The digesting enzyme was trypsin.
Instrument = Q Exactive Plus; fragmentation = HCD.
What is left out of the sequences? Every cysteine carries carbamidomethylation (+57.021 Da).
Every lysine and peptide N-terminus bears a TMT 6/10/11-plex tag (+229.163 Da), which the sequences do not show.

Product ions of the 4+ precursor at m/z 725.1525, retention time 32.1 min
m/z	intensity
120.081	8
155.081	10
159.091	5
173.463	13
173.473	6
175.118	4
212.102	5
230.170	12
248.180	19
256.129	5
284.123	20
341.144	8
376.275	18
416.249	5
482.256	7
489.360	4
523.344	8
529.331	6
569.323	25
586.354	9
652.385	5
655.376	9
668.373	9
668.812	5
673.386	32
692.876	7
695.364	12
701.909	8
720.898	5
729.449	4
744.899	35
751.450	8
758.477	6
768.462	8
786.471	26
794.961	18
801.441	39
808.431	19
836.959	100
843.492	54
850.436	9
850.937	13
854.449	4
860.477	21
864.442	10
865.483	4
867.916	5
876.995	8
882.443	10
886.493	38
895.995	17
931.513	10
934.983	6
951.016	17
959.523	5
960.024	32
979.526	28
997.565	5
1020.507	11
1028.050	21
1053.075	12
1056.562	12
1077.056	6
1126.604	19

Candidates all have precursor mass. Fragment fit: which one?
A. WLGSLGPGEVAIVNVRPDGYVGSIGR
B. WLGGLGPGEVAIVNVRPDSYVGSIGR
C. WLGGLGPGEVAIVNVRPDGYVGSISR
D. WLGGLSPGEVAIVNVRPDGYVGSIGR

WLGSLGPGEVAIVNVRPDGYVGSIGR, option A.

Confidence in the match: very strong
Ions assigned:
- internal-GP, 155.081
- Imm-W, 159.091
- y1, 175.118
- internal-GPG, 212.102
- tag ion, 230.170
- internal-PGE, 284.123
- internal-GPGE, 341.144
- b1, 416.249
- b2, 529.331
- b3, 586.354
- b4-H2O, 655.376
- b4, 673.386
- y13 2+, 695.364
- precursor-NH3 4+, 720.898
- y14 2+, 744.899
- a5, 758.477
- b5-H2O, 768.462
- b5, 786.471
- y15 2+, 801.441
- y8, 808.431
- y16 2+, 836.959
- b6, 843.492
- y17 2+, 886.493
- y18 2+, 951.016
- y19 2+, 979.526
- b8, 997.565
- y10, 1020.507
- y20 2+, 1028.050
- y21 2+, 1056.562
- b9, 1126.604